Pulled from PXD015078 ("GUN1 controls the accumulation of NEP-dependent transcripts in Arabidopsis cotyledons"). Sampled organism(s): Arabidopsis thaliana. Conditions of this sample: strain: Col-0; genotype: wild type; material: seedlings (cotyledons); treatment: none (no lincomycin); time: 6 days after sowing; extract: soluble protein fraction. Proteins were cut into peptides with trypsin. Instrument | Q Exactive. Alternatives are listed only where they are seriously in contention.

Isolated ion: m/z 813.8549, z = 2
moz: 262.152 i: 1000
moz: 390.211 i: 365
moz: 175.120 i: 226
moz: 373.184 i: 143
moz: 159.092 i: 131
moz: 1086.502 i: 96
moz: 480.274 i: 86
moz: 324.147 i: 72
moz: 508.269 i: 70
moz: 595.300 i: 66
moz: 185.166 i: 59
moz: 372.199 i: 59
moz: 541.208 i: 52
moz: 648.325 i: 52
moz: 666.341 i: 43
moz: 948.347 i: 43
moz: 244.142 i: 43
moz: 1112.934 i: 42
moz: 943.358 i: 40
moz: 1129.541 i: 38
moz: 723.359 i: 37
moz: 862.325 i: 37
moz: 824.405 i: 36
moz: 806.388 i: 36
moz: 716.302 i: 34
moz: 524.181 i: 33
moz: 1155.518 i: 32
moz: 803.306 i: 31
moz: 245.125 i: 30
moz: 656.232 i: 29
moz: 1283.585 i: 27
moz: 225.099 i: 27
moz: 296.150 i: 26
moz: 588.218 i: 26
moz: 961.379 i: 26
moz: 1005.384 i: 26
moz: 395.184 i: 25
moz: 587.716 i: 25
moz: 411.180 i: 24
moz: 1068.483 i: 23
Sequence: LAWHSAGTFDC(+47.98)QSR
Confidence: 90%
Other possibilities: none found
Chemical formula: C68H99N21O24S
Explained intensity: 88%
Bond coverage: 10 of 13
Species: Arabidopsis thaliana
Neutral mass: 1625.695 Da
Order not fixed by the main ion series: L1-H4
What each peak is:
moz: 262.152 i: 1000 label: y2
moz: 390.211 i: 365 label: y3
moz: 175.120 i: 226 label: y1
moz: 373.184 i: 143 label: y3-NH3
moz: 159.092 i: 131 label: imm. W
moz: 1086.502 i: 96 label: b10
moz: 480.274 i: 86 label: a4
moz: 324.147 i: 72 label: int(WH)
moz: 508.269 i: 70 label: b4
moz: 595.300 i: 66 label: b5
moz: 185.166 i: 59 label: unassigned
moz: 372.199 i: 59 label: y3-H2O
moz: 541.208 i: 52 label: y4
moz: 648.325 i: 52 label: b6-H2O
moz: 666.341 i: 43 label: b6
moz: 948.347 i: 43 label: unassigned
moz: 244.142 i: 43 label: y2-H2O
moz: 1112.934 i: 42 label: unassigned
moz: 943.358 i: 40 label: y8-H2O
moz: 1129.541 i: 38 label: unassigned
moz: 723.359 i: 37 label: b7
moz: 862.325 i: 37 label: unassigned
moz: 824.405 i: 36 label: b8
moz: 806.388 i: 36 label: b8-H2O
moz: 716.302 i: 34 label: unassigned
moz: 524.181 i: 33 label: y4-NH3
moz: 1155.518 i: 32 label: unassigned
moz: 803.306 i: 31 label: y6
moz: 245.125 i: 30 label: y2-NH3
moz: 656.232 i: 29 label: y5
moz: 1283.585 i: 27 label: unassigned
moz: 225.099 i: 27 label: int(HS)
moz: 296.150 i: 26 label: int(WH-CO)
moz: 588.218 i: 26 label: unassigned
moz: 961.379 i: 26 label: y8
moz: 1005.384 i: 26 label: unassigned
moz: 395.184 i: 25 label: int(AWH)
moz: 587.716 i: 25 label: unassigned
moz: 411.180 i: 24 label: int(WHS)
moz: 1068.483 i: 23 label: b10-H2O